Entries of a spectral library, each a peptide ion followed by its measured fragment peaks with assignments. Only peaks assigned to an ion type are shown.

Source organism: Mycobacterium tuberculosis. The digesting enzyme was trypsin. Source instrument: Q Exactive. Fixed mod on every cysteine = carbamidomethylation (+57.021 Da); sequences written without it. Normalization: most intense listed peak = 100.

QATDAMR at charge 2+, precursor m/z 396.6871
377.194=100 y3
593.263=80 y5
175.121=64 y1
492.225=57 y4
182.092=28 b2-18
183.077=23 b2-17
306.159=22 y2
664.301=21 y6
172.107=19 a2
Chance of being right: 99%